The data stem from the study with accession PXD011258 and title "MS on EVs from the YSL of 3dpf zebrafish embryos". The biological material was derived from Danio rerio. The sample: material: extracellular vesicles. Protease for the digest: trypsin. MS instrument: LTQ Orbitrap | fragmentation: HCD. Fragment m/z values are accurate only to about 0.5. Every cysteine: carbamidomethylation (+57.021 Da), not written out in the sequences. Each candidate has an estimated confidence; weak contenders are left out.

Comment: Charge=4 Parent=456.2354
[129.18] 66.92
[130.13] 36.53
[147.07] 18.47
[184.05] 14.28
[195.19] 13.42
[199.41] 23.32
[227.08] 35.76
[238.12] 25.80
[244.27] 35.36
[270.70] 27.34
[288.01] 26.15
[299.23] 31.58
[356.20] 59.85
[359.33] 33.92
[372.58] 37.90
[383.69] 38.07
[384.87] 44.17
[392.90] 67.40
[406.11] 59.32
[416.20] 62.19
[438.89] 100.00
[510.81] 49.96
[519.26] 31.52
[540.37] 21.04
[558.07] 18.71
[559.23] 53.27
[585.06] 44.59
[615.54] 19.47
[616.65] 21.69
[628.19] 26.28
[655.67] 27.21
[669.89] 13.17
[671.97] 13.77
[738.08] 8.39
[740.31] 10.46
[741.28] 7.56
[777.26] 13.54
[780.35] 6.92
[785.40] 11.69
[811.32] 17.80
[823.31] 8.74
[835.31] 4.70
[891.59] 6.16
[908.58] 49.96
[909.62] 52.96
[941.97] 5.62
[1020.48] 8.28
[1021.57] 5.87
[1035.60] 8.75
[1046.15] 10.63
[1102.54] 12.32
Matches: {"TKEEAPEEPAAEKPAPK": "confident, 99%"}
Error: -1.7 ppm; Bonds covered: 9 of 16; Taxon: Danio rerio
Fragment annotation:
y1-18: 129.18
y1: 147.07
y2: 244.27
y5(2+): 270.70
b3: 359.33
y8(2+): 406.11
y10(2+): 519.26
y5: 540.37
b5: 559.23
y7: 740.31
b7: 785.40
y8: 811.32
y9-17: 891.59
y9: 908.58